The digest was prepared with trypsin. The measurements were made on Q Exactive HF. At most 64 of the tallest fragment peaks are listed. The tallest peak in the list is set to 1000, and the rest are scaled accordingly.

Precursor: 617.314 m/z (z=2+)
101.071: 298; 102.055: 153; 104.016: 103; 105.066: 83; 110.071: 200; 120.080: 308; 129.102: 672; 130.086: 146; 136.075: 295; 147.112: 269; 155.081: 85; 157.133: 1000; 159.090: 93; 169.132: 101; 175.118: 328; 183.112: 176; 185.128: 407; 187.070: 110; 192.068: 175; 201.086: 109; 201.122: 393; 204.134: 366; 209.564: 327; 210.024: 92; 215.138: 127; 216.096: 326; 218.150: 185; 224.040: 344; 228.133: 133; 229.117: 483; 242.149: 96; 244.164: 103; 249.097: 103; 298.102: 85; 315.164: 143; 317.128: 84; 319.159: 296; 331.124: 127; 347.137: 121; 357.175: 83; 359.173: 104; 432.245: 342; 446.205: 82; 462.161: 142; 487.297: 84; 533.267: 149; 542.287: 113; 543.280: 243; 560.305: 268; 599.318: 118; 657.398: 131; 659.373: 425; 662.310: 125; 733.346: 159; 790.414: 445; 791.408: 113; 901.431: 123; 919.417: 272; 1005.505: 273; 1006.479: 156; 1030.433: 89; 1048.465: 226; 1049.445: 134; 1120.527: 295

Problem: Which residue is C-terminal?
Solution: K = lysine.

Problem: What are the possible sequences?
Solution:
#1 IDSQMVQLN(+0.98)GK, almost certain

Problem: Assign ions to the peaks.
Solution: 101.07 [Q immonium], 129.10 [y1-H2O], 130.09 [y1-NH3], 147.11 [y1], 201.12 [a2], 204.13 [y2], 229.12 [b2], 319.16 [y3], 331.12 [int. DSQ], 347.14 [int. SQM], 357.18 [int. QLN(+0.98)], 359.17 [int. QMV], 432.25 [y4], 446.21 [int. SQMV], 543.28 [y5-NH3], 560.31 [y5], 659.37 [y6], 790.41 [y7], 901.43 [y8-NH3], 1005.51 [y9], 1120.53 [y10]

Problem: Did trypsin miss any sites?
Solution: It has none.

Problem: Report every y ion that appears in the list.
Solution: y1, y2, y3, y4, y5, y6, y7, y9 and y10.

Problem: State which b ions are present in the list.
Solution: b2.